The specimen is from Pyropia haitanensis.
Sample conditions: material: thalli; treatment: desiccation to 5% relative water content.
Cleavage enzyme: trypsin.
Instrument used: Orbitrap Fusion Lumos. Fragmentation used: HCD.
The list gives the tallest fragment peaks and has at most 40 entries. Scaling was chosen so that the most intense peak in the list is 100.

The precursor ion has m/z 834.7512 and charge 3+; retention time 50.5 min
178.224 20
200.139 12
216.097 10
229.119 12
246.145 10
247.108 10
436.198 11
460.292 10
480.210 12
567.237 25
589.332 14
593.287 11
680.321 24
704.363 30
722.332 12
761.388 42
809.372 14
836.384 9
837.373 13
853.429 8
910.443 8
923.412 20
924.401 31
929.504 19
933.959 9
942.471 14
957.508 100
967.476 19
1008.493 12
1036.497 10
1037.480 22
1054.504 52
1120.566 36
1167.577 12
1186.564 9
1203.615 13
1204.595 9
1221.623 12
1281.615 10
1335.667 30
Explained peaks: b2 200.14, internal-TN 216.10, y2-NH3 229.12, y2 246.15, b4 460.29, b5 589.33, b6 704.36, internal-PHMIEN 722.33, b7 761.39, y7-NH3 836.38, y7 853.43, y8 910.44, b18-NH3++ 933.96, b18++ 942.47, b9 957.51, y9 967.48, y10-H2O 1036.50, y10-NH3 1037.48, y10 1054.50, b10 1120.57, y11 1167.58, b11-H2O 1203.62, b11-NH3 1204.60, b11 1221.62, y12 1281.62, b12 1335.67
Rank 1: KAFLEDGPVYTNISGGPHMIENL (very high)
PTMs: none
Monoisotopic mass: 2501.2261 Da
Precursor mass error: +2.3 ppm
Matched intensity: 69%
Measured neutral mass: 2501.232 Da
Residues whose order the peaks leave open: K1-A2, F3-L4, P8-V9, P17-H18, M19-E21, N22-L23